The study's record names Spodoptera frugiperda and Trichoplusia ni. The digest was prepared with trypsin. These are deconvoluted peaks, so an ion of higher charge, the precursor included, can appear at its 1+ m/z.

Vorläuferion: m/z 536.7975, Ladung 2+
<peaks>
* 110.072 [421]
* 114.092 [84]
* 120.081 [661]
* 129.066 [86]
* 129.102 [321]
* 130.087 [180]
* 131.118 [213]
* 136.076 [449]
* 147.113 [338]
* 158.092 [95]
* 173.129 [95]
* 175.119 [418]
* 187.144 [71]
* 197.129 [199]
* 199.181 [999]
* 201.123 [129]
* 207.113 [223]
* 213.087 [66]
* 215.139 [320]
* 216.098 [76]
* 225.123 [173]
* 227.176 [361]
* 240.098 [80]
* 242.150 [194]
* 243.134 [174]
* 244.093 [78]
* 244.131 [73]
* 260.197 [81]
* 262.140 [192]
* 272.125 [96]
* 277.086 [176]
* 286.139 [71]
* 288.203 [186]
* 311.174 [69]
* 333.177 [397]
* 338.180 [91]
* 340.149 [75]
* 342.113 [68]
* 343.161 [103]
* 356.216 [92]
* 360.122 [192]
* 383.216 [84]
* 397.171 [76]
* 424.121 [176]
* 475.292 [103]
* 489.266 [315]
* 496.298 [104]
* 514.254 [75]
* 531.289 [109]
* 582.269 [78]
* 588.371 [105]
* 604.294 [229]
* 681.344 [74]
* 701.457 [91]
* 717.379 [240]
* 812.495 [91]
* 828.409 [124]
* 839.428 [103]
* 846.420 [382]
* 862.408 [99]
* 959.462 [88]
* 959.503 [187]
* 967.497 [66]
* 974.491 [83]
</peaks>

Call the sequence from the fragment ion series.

Given a precursor m/z of 536.7975 and a charge of 2+, the neutral mass equals 1071.580 Da.

The y series is read from the C-terminus and starts from water plus a proton (19.018):
y1 147.113: +128.095 = K
y2 262.140: +115.027 = D
y3 333.177: +71.037 = A
y 489.266: +156.089 = tentatively R, or G + V, order unknown
y 604.294: +115.028 = maybe D
y 717.379: +113.085 = L/I
y 846.420: +129.041 = E
y 959.503: +113.083 = L/I
Final y -> MH+: 113.08 = L/I

b series read N-terminus first; origin at a proton (1.007):
b2 227.176: +226.169 = maybe L/I + L/I
b3 356.216: +129.040 = E

Result: LLEL<115.028><156.089>ADK, incomplete where a mass is shown. Each L may be isoleucine.

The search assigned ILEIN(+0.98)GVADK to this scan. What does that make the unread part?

N(+0.98) accounts for the 115.028 gap (calc. 115.027).
GV accounts for the 156.089 gap (calc. 156.090).
Whole peptide: calculated 1071.581 Da, measured 1071.580.

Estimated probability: 99%
Peak assignments: a(2) 199.18, y(3) 333.18, y(8) 846.42, b(2) 227.18, y(1) 147.11, y(1)-H2O 129.10, y(5) 489.27, y(7) 717.38, y(6) 604.29, y(2) 262.14, y(9) 959.50, y(1)-NH3 130.09, y(8)-H2O 828.41, int(N(+0.98)GVA) 343.16, int(N(+0.98)GV) 272.13, b(3) 356.22, y(2)-H2O 244.13, int(IN(+0.98)G) 286.14